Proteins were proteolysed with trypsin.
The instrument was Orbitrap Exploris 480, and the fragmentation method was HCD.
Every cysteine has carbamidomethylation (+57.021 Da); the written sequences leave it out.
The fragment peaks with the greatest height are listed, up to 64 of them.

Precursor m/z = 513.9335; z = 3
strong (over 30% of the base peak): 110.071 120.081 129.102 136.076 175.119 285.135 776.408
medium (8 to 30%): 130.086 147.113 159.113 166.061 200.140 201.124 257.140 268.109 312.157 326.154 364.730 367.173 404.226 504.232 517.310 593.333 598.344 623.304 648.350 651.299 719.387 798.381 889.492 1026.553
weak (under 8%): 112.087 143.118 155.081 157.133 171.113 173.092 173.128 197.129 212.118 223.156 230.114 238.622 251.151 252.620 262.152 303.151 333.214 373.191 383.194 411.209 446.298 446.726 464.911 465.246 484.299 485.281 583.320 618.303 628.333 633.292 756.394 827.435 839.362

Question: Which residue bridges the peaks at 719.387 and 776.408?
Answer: gap=57.021; residue=glycine (G); residue mass=57.021

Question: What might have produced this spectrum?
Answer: FHTQHLGAMLTQR, secure, 99%

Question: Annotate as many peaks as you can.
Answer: 110.071 = imm(H) | 112.087 = imm(R-17) | 120.081 = imm(F) | 143.118 = int LG-28 | 171.113 = int LG | 175.119 = y1 | 223.156 = int HL-28 | 230.114 = int TQ | 251.151 = int HL | 257.140 = a2 | 285.135 = b2 | 326.154 = b5^2 | 367.173 = int HTQ | 373.191 = int LGAM | 404.226 = y3 | 411.209 = b7^2 | 446.726 = b8^2 | 464.911 = y12^3 | 465.246 = y12^3 13C | 504.232 = int HTQH | 517.310 = y4 | 623.304 = a5 | 628.333 = y11^2 | 633.292 = b5-18 | 648.350 = y5 | 651.299 = b5 | 719.387 = y6 | 776.408 = y7 | 889.492 = y8 | 1026.553 = y9